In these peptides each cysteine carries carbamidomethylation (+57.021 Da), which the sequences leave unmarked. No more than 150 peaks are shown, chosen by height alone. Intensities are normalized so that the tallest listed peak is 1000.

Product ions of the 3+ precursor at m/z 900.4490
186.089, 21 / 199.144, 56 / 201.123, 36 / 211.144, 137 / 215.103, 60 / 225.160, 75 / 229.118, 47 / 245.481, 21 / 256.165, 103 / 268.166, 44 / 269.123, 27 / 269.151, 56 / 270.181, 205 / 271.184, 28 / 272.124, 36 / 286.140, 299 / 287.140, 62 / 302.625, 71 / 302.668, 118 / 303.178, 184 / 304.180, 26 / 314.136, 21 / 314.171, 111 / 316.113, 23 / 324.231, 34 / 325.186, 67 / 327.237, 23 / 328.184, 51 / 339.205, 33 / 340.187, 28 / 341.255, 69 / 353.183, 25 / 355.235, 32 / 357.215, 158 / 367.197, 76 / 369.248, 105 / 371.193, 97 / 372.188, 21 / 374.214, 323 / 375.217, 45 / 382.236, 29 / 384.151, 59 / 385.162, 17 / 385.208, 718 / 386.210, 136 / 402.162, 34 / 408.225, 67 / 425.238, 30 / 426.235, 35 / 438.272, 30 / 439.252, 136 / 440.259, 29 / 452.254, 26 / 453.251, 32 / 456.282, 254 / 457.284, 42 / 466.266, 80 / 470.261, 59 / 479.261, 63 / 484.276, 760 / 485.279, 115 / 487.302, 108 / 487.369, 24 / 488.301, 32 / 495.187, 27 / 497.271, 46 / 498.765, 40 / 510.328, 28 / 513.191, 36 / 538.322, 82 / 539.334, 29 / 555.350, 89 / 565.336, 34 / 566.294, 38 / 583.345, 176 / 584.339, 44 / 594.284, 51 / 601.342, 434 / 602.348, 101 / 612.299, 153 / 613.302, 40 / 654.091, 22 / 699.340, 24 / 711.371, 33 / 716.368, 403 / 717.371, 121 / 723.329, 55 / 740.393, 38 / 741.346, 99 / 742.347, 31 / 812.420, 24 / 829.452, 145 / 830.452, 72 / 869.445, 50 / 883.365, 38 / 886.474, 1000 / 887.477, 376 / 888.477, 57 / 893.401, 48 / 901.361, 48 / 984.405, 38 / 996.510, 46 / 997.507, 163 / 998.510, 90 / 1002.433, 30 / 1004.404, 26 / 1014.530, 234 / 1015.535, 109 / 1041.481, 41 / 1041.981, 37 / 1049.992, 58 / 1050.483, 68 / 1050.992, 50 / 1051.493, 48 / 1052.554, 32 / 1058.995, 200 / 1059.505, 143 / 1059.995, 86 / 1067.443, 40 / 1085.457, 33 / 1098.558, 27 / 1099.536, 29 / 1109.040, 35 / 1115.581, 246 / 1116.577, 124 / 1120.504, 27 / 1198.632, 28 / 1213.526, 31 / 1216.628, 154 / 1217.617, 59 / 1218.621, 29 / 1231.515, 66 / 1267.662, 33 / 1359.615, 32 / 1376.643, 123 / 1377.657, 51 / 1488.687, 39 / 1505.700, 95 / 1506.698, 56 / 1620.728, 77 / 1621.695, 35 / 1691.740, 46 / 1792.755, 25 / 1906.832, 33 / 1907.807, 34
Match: VDLGVVPLGGTADECTTQGLDNLAQR (high, 99%)
Precursor error: +0.7 ppm; Matched intensity: 71%; Cleavages seen: 17 of 25; Stretches of unproven order: V1-D2, P7-A12, E14-C15, Q25-R26
Labelled peaks:
m/z 186.089: internal-QG
m/z 199.144: internal-VV
m/z 201.123: internal-DL-CO
m/z 211.144: internal-PL
m/z 215.103: b2
m/z 229.118: internal-DL
m/z 256.165: internal-GVV
m/z 268.166: internal-PLG
m/z 270.181: internal-LGV
m/z 271.184: internal-LGV 13C
m/z 286.140: internal-DLG
m/z 303.178: y2
m/z 304.180: y2 13C
m/z 316.113: internal-ADE
m/z 325.186: internal-PLGG
m/z 328.184: b3
m/z 357.215: a4
m/z 367.197: b4-H2O
m/z 369.248: internal-LGVV
m/z 374.214: y3
m/z 375.217: y3 13C
m/z 385.208: b4
m/z 386.210: b4 13C
m/z 426.235: internal-PLGGT
m/z 456.282: a5
m/z 457.284: a5 13C
m/z 466.266: b5-H2O
m/z 484.276: b5
m/z 485.279: b5 13C
m/z 487.302: y4
m/z 488.301: y4 13C
m/z 497.271: internal-PLGGTA
m/z 498.765: y9-H2O++
m/z 555.350: a6
m/z 565.336: b6-H2O
m/z 583.345: b6
m/z 601.342: y5
m/z 602.348: y5 13C
m/z 699.340: y6-NH3
m/z 716.368: y6
m/z 717.371: y6 13C
m/z 812.420: y7-NH3
m/z 829.452: y7
m/z 830.452: y7 13C
m/z 869.445: y8-NH3
m/z 886.474: y8
m/z 887.477: y8 13C
m/z 888.477: y8 13C2
m/z 997.507: y9-NH3
m/z 998.510: y9-NH3 13C
m/z 1014.530: y9
m/z 1015.535: y9 13C
m/z 1049.992: y20-H2O++
m/z 1058.995: y20++
m/z 1059.505: y20++ 13C
m/z 1098.558: y10-NH3
m/z 1099.536: y21-H2O++
m/z 1115.581: y10
m/z 1116.577: y10 13C
m/z 1216.628: y11
m/z 1488.687: y13-NH3
m/z 1505.700: y13
m/z 1506.698: y13 13C
m/z 1620.728: y14

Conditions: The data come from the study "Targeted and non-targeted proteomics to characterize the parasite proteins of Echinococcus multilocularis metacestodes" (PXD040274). Source organism: Echinococcus multilocularis. Sample conditions: material: metacestode vesicle tissue; method: nanoLC C18, Q Exactive, data-dependent label-free. The proteins underwent trypsin digestion. For these spectra the fragmentation method was HCD.